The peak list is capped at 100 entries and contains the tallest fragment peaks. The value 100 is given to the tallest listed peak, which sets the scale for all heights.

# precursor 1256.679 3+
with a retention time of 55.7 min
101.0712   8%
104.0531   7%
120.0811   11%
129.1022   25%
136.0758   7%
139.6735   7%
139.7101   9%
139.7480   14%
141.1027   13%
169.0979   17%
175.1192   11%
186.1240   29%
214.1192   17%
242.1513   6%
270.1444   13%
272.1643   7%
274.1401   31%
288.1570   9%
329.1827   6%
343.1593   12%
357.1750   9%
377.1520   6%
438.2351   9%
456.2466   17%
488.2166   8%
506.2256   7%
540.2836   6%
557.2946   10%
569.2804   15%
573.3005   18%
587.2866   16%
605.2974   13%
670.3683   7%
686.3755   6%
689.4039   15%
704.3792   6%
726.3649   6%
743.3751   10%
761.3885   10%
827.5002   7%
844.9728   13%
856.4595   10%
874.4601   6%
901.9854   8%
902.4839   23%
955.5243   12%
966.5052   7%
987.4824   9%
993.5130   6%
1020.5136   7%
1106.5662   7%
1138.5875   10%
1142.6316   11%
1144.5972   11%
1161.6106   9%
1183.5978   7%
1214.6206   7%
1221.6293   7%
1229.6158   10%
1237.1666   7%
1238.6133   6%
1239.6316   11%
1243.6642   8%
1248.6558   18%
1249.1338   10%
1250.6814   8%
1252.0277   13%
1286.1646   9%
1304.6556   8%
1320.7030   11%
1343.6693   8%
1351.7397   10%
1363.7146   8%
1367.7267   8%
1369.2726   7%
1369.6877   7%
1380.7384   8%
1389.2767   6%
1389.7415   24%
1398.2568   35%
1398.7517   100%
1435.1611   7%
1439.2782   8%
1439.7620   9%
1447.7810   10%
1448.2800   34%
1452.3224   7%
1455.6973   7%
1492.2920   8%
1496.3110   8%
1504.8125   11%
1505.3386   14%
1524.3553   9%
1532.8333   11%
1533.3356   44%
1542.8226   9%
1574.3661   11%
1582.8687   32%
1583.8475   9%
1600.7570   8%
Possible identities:
1) TSVMSVVGLVPAVLQGVNVDDLLEGARLMDEKTRR | probable
Calculated mass: 3767.0074 Da; Intensity explained: 33%; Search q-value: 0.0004; From protein: Glucose-6-phosphate isomerase (pgi, B2UNS2); Taxon: Akkermansia muciniphila
Assigned peaks:
m/z 101.0712: imm. Q
m/z 104.0531: imm. M
m/z 175.1192: y1
m/z 270.1444: b3-18
m/z 288.1570: b3
m/z 488.2166: b5-18
m/z 506.2256: b5
m/z 587.2866: b6-18
m/z 605.2974: b6
m/z 689.4039: y5
m/z 743.3751: b8-18
m/z 761.3885: b8
m/z 856.4595: b9-18
m/z 874.4601: b9
m/z 901.9854: y15^2+
m/z 955.5243: b10-18
m/z 1106.5662: y19-18^2+
m/z 1250.6814: precursor-18^3+
m/z 1351.7397: b27-18^2+
m/z 1389.7415: y25-17^2+
m/z 1398.2568: y25^2+
m/z 1398.7517: y25^2+ isotope
m/z 1439.2782: y26-17^2+
m/z 1447.7810: y26^2+
m/z 1448.2800: y26^2+ isotope
m/z 1532.8333: y28^2+

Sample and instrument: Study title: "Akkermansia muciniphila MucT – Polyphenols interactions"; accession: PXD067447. The sample under study is from Akkermansia muciniphila ATCC BAA-835. Sample conditions: strain: MucT (ATCC BAA-835); material: cells; medium: basal medium; treatment: vehicle control; time: 12 h. Proteins were digested with trypsin. Acquisition: HCD on Orbitrap Exploris 480.